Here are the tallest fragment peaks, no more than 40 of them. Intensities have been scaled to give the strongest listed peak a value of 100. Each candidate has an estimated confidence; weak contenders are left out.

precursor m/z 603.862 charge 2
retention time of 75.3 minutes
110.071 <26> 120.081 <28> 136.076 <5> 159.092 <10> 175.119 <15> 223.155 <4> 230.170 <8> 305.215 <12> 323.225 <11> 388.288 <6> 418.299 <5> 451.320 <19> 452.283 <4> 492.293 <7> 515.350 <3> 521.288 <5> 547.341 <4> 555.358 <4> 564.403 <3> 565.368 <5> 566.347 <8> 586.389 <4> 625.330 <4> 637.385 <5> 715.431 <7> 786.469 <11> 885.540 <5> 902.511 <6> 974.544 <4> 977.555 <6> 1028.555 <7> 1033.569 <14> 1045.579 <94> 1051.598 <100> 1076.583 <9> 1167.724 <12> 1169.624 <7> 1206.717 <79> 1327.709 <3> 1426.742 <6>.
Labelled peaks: 175.119 = y1 +R; 492.293 = y4 +AVF; 515.350 = b2 +[TMTpro]-PI; 586.389 = b3 +A; 715.431 = b4 +E; 786.469 = b5 +A; 885.540 = b6 +V; 1206.717 = prec; 120.081 = F immonium; 305.215 = tag ion
First choice: [TMTpro]-PIAEAVFR 0.80; something unlisted 0.20
Measured neutral mass: 1205.709 Da

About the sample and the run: The biological source of the sample is Rattus norvegicus. Protease used: trypsin. Source instrument: Q Exactive HF.